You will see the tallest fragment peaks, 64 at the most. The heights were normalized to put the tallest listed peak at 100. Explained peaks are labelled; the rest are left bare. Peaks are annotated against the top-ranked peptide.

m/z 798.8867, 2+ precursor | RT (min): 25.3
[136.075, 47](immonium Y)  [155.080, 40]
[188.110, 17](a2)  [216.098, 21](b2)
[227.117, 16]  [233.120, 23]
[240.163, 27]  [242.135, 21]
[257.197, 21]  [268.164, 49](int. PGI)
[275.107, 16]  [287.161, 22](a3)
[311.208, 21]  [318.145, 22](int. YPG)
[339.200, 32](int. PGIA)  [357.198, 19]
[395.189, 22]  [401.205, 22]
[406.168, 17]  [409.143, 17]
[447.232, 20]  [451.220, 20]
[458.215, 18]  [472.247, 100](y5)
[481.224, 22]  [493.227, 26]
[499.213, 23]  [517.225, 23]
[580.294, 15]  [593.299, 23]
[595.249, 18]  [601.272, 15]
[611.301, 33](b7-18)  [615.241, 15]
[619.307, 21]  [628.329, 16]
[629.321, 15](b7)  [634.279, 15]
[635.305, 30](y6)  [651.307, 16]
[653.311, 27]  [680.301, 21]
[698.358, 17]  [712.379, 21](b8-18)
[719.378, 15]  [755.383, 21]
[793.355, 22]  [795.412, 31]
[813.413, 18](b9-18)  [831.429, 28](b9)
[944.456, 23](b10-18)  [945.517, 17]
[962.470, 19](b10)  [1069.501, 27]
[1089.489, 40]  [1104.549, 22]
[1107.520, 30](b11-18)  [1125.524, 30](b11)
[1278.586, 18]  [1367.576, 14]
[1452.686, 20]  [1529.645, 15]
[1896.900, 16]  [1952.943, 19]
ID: NTVLSGGTTMYPGIAD
Assignment confidence: high, 90%
Other candidates: none close
Mods: none
Molecular formula: C68H109N17O25S
Error: +5.5 ppm
Share of listed intensity explained: 37%
Bonds covered: 5 of 15
Residues whose order the peaks leave open: N1-T2, V3-G7, P12-D16

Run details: organism=Homo sapiens. Sample details: run type: fraction series; strain: IHW09013; material: HLA-homozygous B lymphoblastoid cells; medium: RPMI with 15% fetal bovine serum and sodium pyruvate; extract: HLA-DQ-bound peptides (SPVL3 antibody affinity eluate); fraction: RP-HPLC fraction 22. A protease was not used on the sample before the peptides were measured. These spectra were measured on TripleTOF 5600.